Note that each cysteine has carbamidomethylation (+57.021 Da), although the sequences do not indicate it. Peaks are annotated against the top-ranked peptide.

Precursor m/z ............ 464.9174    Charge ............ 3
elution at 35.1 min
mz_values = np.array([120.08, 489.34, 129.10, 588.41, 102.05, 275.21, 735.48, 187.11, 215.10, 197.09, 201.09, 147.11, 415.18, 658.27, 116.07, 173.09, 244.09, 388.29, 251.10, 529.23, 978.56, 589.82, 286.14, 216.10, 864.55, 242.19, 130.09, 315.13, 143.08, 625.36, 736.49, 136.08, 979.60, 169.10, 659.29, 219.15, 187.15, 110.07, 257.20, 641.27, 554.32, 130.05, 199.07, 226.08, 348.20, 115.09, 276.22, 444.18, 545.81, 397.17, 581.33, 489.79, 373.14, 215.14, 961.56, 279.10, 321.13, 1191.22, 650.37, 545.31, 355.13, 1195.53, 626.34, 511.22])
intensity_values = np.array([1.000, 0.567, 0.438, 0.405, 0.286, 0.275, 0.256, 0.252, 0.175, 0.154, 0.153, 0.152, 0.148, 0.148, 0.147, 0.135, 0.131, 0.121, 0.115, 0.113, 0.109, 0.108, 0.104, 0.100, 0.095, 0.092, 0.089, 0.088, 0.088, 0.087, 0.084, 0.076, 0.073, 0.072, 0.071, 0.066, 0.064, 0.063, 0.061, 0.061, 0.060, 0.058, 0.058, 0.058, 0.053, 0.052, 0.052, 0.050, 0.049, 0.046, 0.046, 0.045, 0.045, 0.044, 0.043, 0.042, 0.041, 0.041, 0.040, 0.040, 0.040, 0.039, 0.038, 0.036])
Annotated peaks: y1 147.11; y2 275.21; y3 388.29; y4 489.34; y5 588.41; y6 735.48; y8 978.56; y10++ 589.82; b2 215.10; b3 286.14; b4 415.18; b5 529.23; b6 658.27; y1-H2O 129.10; y1-NH3 130.09; y2-H2O 257.20; b2-H2O 197.09; b4-H2O 397.17; b5-H2O 511.22; a1 116.07; a2 187.11; int. AA-CO 115.09; int. AA 143.08; int. AE-CO 173.09; int. TL-CO 187.15; int. AE 201.09; int. TL 215.14; int. EN-CO 216.10; int. EN-H2O 226.08; int. LK 242.19; int. EN 244.09; int. AEN 315.13; Imm-E 102.05; Imm-F 120.08
Likeliest peptide: [+42.0106]-TAAENEFVTLKK
Confidence: secure
Elemental formula: C62H101N15O21; Intensity explained: 78%; Precursor neutral mass: 1391.730 Da; Residues whose order the peaks leave open: T1-A2

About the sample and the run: Source organism: Homo sapiens. The proteins had been digested by trypsin. Dissociation method: HCD.